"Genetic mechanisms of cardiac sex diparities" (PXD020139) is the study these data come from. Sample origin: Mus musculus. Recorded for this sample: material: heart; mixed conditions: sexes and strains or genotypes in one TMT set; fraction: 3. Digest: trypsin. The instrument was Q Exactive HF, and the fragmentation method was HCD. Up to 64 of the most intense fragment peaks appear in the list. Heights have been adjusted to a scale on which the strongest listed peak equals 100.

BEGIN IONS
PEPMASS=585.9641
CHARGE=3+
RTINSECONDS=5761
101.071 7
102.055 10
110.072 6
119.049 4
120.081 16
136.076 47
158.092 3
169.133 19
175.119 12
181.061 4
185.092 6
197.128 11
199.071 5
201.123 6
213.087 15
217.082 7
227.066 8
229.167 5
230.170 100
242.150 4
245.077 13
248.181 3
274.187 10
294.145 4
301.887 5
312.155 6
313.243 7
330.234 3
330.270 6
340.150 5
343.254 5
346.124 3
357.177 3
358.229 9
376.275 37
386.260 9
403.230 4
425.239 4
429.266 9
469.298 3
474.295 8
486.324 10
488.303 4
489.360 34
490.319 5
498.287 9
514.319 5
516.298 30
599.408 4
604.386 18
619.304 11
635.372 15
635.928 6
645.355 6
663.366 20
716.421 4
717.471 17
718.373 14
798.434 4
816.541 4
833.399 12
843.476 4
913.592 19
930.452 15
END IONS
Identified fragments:
- y1 +R, 175.12
- y2 +V, 274.19
- y3 +E, 403.23
- y5 +SE, 619.30
- y6 +V, 718.37
- y7 +D, 833.40
- y8 +P, 930.45
- b1 +[TMT6plex]-Q, 358.23
- b2 +A, 429.27
- b3 +S, 516.30
- b4 +F, 663.37
- y1-NH3, 158.09
- b3-H2O, 498.29
- b4-H2O, 645.36
- a1, 330.23
- a3, 488.30
- a4, 635.37
- int. PDV, 312.16
- int. SEE, 346.12
- imm. Q, 101.07
- imm. E, 102.06
- imm. F, 120.08
- imm. Y, 136.08
- tag ion, 230.17
Best hit: [TMT6plex]-QASFYPDVSEEVR, 99%
Modified residues: a TMT 6/10/11-plex tag on the N-terminus
Monoisotopic mass: 1754.8678 Da
Mass error: +1.5 ppm
Explained intensity: 52%
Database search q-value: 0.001
Source protein: Talin-2 (Tln2, Q71LX4)
Observed mass: 1754.870 Da
Stretches of unproven order: S9-E10